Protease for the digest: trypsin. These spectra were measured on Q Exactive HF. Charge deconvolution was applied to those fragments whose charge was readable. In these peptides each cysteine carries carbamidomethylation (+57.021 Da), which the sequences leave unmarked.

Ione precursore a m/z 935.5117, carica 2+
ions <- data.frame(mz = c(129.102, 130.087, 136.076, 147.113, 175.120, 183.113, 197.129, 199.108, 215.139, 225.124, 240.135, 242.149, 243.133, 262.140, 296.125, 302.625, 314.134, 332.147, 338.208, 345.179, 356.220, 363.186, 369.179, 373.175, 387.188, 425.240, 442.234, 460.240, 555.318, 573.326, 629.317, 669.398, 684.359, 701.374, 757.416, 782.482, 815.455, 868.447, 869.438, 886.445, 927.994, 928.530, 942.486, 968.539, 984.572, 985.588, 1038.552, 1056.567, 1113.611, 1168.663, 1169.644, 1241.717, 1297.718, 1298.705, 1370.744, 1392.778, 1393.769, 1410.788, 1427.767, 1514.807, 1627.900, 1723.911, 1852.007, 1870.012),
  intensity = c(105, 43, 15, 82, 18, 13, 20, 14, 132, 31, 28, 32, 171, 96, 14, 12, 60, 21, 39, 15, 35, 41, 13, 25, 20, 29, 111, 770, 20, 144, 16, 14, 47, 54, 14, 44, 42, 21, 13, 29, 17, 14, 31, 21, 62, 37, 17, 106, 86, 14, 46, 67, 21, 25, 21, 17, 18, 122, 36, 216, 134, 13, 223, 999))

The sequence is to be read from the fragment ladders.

In neutral form, the 2+ precursor at m/z 935.5117 has a mass of 1869.009 Da.

y ladder, read from the C-terminal end, beginning with water plus a proton (19.018):
y1 147.113: +128.095 = K
y2 262.140: +115.027 = D
y3 363.186: +101.046 = T
y4 460.240: +97.054 = P
y5 573.326: +113.086 = L/I
y6 701.374: +128.048 = Q
y ion 984.572: +283.198 = a gap, not read here
y ion 1113.611: +129.039 = E
y ion 1241.717: +128.106 = K
y ion 1370.744: +129.027 = E
y ion 1427.767: +57.023 = G
y ion 1514.807: +87.040 = S
y ion 1627.900: +113.093 = L/I
From the last y ion up to MH+: 242.12 = a gap that could be E + L/I, or N + Q

From a start of one proton (1.007), the b ions read from the N-terminal end:
b2 243.133: +242.126 = a gap that could be E + L/I, or K + N
b3 356.220: +113.087 = L/I
b ion 629.317: +273.097 = a gap that could be C(+57.02) + L/I, or S + W
b ion 757.416: +128.099 = K
b ion 886.445: +129.029 = E
b ion 1056.567: +170.122 = a gap that could be A + V, or G + L/I
b ion 1169.644: +113.077 = L/I
b ion 1297.718: +128.074 = Q
b ion 1410.788: +113.070 = L/I
b ion 1723.911: +313.123 = a gap, not read here
Last b ion to whole peptide (MH+, less water): 128.09 = K

What the steps support is {242.126}LSGEKE{170.122}LQLPTDK; they leave the rest open. I and L are not distinguished.

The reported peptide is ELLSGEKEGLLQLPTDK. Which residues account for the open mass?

EL accounts for the 242.126 gap (calc. 242.127).
GL accounts for the 170.122 gap (calc. 170.106).
Its calculated mass is 1869.010 Da, and the precursor gives 1869.009.

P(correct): 99%
Labelled peaks: 147.113 is y1, 262.140 is y2, 363.186 is y3, 460.240 is y4, 573.326 is y5, 701.374 is y6, 984.572 is y9, 1113.611 is y10, 1241.717 is y11, 1370.744 is y12, 1427.767 is y13, 1514.807 is y14, 1627.900 is y15, 243.133 is b2, 356.220 is b3, 629.317 is b6, 757.416 is b7, 886.445 is b8, 1056.567 is b10, 1169.644 is b11, 1297.718 is b12, 1410.788 is b13, 1723.911 is b16, 129.102 is y1-H2O, 130.087 is y1-NH3, 345.179 is y3-H2O, 442.234 is y4-H2O, 555.318 is y5-H2O, 684.359 is y6-NH3, 225.124 is b2-H2O, 338.208 is b3-H2O, 425.240 is b4-H2O, 868.447 is b8-H2O, 869.438 is b8-NH3, 1038.552 is b10-H2O, 1392.778 is b13-H2O, 1393.769 is b13-NH3, 215.139 is a2, 1870.012 is precursor, 199.108 is internal PT, 242.149 is internal LQ, 296.125 is internal PTD-H2O, 314.134 is internal PTD, 369.179 is internal EKE-H2O, 387.188 is internal EKE